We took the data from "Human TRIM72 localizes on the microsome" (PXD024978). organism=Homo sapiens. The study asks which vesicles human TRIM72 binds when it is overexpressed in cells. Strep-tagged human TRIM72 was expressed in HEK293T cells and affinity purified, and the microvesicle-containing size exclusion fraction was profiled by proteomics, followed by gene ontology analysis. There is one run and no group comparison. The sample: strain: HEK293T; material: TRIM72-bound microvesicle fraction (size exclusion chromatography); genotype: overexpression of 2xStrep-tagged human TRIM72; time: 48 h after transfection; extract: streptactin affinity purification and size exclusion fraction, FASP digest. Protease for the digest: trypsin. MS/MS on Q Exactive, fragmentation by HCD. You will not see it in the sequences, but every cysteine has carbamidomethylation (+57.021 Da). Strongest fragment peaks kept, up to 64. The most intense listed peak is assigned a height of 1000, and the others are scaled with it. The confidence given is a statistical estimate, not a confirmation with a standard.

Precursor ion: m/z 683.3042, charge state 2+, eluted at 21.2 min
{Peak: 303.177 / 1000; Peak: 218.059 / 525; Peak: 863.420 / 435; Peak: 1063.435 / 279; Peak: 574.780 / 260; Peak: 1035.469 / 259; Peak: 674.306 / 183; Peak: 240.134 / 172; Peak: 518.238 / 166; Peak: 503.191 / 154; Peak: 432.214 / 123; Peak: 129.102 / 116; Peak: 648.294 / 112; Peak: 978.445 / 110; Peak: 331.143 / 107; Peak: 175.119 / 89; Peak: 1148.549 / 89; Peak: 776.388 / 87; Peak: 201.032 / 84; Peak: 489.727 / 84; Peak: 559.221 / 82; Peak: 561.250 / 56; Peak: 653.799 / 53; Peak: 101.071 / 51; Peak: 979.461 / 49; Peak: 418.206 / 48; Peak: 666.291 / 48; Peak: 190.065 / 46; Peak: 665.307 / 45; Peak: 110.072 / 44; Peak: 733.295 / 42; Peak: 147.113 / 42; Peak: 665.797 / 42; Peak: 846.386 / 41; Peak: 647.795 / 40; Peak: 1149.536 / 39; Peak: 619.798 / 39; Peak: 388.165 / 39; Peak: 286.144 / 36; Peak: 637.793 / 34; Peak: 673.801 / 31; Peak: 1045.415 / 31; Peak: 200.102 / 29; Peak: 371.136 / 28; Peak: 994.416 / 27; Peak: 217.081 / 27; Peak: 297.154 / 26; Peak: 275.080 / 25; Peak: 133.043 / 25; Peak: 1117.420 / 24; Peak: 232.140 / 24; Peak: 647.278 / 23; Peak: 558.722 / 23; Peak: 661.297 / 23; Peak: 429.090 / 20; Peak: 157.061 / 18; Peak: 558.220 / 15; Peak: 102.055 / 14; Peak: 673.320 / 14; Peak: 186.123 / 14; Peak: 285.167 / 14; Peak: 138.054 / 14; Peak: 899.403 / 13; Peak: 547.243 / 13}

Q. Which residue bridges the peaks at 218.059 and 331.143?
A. The residue matching the gap of 113.084 is leucine or isoleucine (L/I), residue mass 113.084.

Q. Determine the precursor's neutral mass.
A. The calculation (m/z − 1.00728) × 2 returns 1364.594 Da.

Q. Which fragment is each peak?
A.
101.071  immonium Q
102.055  immonium E
133.043  immonium C(cam)
175.119  y1
190.065  a2
218.059  b2
285.167  y2-H2O
303.177  y2
331.143  b3
388.165  b4
418.206  y3
432.214  y7++
489.727  y8++
503.191  b5
518.238  y9++
547.243  y4
574.780  y10++
648.294  y5
674.306  precursor-H2O++
776.388  y6
863.420  y7
978.445  y8
1035.469  y9
1045.415  b10-H2O
1063.435  b10
1148.549  y10

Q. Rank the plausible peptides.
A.
* GCLGN[+0.9840]SKTEDQR (confident)

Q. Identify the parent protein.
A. Guanine nucleotide-binding protein G(s) subunit alpha isoforms short (GNAS, P63092), residues 2 to 13.

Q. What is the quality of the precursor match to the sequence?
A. m/z calculated: 683.3068. Resulting error: -3.8 ppm.

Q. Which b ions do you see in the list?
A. b2, b3, b4, b5 and b10.

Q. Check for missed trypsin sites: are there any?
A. 1: after K7.